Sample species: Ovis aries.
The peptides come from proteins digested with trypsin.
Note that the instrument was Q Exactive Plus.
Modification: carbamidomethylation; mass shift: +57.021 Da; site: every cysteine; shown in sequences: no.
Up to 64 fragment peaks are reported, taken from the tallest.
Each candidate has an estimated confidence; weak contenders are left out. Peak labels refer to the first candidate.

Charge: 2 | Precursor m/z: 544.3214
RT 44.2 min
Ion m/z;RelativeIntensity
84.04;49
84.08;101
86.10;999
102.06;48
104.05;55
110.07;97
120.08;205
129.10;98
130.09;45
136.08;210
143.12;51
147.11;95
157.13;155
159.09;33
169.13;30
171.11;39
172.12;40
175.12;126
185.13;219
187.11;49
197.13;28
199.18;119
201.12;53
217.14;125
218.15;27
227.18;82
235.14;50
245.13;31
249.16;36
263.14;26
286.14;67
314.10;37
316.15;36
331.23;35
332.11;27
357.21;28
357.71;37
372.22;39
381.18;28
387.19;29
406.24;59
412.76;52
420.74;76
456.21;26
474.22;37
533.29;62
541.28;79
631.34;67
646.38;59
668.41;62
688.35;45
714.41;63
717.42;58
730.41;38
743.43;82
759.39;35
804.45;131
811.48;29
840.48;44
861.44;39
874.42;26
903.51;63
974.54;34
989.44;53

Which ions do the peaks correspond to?
84.08 is immonium K-NH3, 86.10 is immonium L/I, 129.10 is y1-H2O, 130.09 is y1-NH3, 143.12 is int(AV-CO), 147.11 is y1, 157.13 is a2, 171.11 is int(AV), 185.13 is b2, 187.11 is int(VS), 201.12 is y2-NH3, 218.15 is y2, 316.15 is int(LSD), 331.23 is y3, 387.19 is int(ALSD), 533.29 is y5, 646.38 is y6, 717.42 is y7, 804.45 is y8, 903.51 is y9, 974.54 is y10

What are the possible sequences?
IAVSALSDIAK, 0.99

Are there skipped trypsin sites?
Missed cleavages: none.

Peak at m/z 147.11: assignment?
What appears at m/z 147.11 is y1, namely the last residue (K), charge 1+.

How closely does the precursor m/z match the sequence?
From the calculated m/z, 544.3215, an error of -0.2 ppm follows.